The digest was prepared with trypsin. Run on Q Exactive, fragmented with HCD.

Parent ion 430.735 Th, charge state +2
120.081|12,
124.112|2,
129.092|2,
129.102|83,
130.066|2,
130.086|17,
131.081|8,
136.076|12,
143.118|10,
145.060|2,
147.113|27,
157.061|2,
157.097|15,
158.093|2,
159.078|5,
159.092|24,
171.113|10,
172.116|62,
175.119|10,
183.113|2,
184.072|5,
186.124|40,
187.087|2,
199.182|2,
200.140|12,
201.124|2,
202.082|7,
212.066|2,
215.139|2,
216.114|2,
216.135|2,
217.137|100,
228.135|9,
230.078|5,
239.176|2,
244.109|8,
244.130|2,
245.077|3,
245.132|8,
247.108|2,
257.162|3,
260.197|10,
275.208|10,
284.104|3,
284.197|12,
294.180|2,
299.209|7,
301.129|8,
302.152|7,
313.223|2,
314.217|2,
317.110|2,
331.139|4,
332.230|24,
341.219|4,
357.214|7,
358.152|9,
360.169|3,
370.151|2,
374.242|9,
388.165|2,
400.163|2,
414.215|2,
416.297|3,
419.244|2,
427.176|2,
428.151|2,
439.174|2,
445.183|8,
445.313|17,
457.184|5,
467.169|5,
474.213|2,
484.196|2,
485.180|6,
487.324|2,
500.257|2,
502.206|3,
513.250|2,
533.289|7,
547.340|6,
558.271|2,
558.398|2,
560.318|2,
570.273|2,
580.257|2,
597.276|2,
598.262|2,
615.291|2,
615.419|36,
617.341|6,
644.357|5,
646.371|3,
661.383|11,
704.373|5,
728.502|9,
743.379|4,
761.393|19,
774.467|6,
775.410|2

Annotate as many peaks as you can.
y1 147.11, y2 260.20, y3 374.24, y4 560.32, y5 617.34, y6 704.37, y7 761.39, b2 157.10, b3 244.13, y1-NH3 130.09, y3-NH3 357.21, y7-H2O 743.38, a2 129.10, a3 216.14, internal GSG-H2O 184.07, internal GSG 202.08, internal SGW 331.14, internal GWN 358.15, internal GSGW 388.17, internal WNI 414.22, internal SGWN 445.18, imm W 159.09

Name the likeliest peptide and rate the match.
* VGSGWNIK	0.99
Probably mixed in: MIGLIGKK/2 at m/z 430.28, with b2 245.13, y2 275.21, b3 302.15, y3 332.23, y4 445.31, y5 558.40, y6 615.42, y7 728.50